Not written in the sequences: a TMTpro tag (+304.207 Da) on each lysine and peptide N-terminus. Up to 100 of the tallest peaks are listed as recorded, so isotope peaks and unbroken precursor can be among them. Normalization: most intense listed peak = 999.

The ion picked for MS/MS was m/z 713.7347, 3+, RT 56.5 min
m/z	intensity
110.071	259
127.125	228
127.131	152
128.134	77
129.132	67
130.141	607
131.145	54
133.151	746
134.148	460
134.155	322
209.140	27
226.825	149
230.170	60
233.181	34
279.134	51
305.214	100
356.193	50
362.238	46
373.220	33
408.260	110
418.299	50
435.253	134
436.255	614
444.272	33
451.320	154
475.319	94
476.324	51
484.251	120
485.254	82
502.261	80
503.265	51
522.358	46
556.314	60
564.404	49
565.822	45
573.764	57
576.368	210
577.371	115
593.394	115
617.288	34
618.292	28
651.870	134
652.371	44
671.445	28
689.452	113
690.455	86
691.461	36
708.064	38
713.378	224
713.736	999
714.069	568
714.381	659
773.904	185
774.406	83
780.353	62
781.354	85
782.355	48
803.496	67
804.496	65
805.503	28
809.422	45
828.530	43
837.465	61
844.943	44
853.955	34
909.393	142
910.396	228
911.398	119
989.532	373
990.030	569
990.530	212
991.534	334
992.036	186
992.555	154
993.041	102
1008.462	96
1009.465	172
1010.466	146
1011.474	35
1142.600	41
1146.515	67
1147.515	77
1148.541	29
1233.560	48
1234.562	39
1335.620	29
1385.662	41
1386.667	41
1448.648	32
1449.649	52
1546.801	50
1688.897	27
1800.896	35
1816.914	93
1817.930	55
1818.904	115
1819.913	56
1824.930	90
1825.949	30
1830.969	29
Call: LTGIRVENDEDAAK
Posterior probability: 0.95
Mods: only the fixed ones
Chemical formula: C79[13C]14H157N21[15N]4O31
Theoretical neutral mass: 2138.1828 Da
Precursor error: -0.3 ppm
Explained intensity: 45%
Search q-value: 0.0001
Observed mass: 2138.182 Da
Order not fixed by the main ion series: T2-G3, R5-D9, E10-D11
Marked peaks: [(127.125, "reporter"), (127.131, "reporter"), (128.134, "reporter"), (129.132, "reporter"), (130.141, "reporter"), (131.145, "reporter"), (133.151, "reporter"), (134.148, "reporter"), (134.155, "reporter"), (305.214, "intact tag"), (418.299, "b1"), (451.320, "y1"), (522.358, "y2"), (576.368, "b3"), (577.371, "b3 M+1"), (593.394, "y3"), (651.870, "b9^2"), (652.371, "b9^2 M+1"), (671.445, "b4-H2O"), (689.452, "b4"), (690.455, "b4 M+1"), (691.461, "b4 M+2"), (708.064, "prec-NH3^3"), (713.736, "prec^3"), (714.069, "prec^3 M+1"), (773.904, "b11^2"), (774.406, "b11^2 M+1"), (809.422, "b12^2"), (828.530, "b5-NH3"), (837.465, "y5"), (844.943, "b13^2"), (1546.801, "b11")]

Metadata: Digestion was done with trypsin. Instrument of acquisition: Orbitrap Fusion Lumos.